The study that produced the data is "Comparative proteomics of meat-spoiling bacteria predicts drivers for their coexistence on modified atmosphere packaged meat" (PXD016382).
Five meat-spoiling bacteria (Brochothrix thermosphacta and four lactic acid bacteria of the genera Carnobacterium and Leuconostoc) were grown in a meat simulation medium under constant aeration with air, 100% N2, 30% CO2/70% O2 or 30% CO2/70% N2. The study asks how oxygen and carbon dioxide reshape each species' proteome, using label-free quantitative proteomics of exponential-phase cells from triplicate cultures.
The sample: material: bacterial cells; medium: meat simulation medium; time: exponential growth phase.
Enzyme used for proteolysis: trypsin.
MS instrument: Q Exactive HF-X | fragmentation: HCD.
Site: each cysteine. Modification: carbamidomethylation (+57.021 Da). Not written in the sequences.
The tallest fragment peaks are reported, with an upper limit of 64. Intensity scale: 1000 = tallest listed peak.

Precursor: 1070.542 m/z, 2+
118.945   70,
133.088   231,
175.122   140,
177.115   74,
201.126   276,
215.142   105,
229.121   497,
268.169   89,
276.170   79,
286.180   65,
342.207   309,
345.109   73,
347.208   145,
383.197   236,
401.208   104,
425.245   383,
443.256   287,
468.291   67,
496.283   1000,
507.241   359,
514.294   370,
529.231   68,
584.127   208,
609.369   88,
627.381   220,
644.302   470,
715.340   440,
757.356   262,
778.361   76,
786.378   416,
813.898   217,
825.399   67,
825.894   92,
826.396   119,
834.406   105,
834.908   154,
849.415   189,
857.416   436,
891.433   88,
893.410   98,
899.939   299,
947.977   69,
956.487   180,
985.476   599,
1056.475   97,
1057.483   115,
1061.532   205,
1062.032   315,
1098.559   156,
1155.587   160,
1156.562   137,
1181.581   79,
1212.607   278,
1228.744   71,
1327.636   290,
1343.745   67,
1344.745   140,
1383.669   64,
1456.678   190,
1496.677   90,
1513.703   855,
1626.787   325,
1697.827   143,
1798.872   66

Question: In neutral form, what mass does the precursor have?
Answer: That works out to 2139.069 Da: (m/z − 1.00728) × 2.

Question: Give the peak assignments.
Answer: 175.122 y1 +R, 276.170 y2 +T, 347.208 y3 +A, 507.241 y4 +C, 644.302 y5 +H, 715.340 y6 +A, 786.378 y7 +A, 857.416 y8 +A, 985.476 y9 +Q, 1098.559 y10 +I, 1212.607 y11 +N, 1327.636 y12 +D, 1456.678 y13 +E, 1513.703 y14 +G, 757.356 y14++, 1626.787 y15 +L, 813.898 y15++, 1697.827 y16 +A, 849.415 y16++, 1798.872 y17 +T, 899.939 y17++, 956.487 y18++ +L, 229.121 b2 +DI, 342.207 b3 +L, 443.256 b4 +T, 514.294 b5 +A, 627.381 b6 +L, 1496.677 y14-NH3, 891.433 y17-NH3++, 947.977 y18-NH3++, 425.245 b4-H2O, 496.283 b5-H2O, 609.369 b6-H2O, 201.126 a2, 1061.532 precursor-H2O++, 1062.032 precursor-NH3++, 215.142 internal LT, 268.169 internal LTA-H2O, 286.180 internal LTA

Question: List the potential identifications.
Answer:
1. DILTALGEDNIQAAAHCATR | 0.99

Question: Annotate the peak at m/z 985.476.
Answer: m/z 985.476 is due to y9, that is, the last 9 residues (QAAAHCATR), charge 1+.